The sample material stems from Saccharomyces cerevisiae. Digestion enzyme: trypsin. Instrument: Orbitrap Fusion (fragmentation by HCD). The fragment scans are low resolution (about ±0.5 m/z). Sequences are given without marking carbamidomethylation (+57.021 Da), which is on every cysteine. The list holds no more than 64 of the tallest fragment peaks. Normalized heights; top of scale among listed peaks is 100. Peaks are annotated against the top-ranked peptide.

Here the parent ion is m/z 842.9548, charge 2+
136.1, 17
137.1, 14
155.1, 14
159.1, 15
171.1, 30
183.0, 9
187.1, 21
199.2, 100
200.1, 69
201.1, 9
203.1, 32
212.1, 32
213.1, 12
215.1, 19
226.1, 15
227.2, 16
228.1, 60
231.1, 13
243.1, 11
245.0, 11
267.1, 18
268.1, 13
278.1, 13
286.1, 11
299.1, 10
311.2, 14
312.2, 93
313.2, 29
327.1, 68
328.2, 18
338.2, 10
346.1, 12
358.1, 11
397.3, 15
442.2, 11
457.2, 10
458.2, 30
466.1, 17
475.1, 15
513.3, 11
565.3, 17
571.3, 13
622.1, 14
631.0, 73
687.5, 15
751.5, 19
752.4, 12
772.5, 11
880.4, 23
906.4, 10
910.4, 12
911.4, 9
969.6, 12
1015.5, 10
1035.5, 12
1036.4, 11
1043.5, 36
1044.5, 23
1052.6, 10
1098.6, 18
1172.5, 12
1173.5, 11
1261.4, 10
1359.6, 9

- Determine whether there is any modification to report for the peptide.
  Yes, it has a heavy SILAC label on K14.

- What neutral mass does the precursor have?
  Computed: 1683.895 Da. Method: (m/z − 1.00728) × 2.

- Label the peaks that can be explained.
  y1 +K(+8.01): 155.1
y3 +TW: 442.2
y4 +E: 571.3
y7 +STF: 906.4
y8 +E: 1035.5
y10^2 +PQ: 631.0
y11^2 +L: 687.5
b2 +VV: 199.2
b3 +L: 312.2
a2: 171.1
a4: 397.3
imm W: 159.1

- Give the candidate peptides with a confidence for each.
  * VVLLPQESTFETWK(+8.01) - 99%

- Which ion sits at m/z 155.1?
  The peak at m/z 155.1 is assigned to y1, which represents the last residue (K), charge 1+.

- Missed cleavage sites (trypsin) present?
  None were missed.

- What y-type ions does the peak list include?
  y1, y3, y4, y7, y8, y10 and y11.

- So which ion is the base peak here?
  mz=199.2; ion=b2; description=the first 2 residues (VV), charge 1+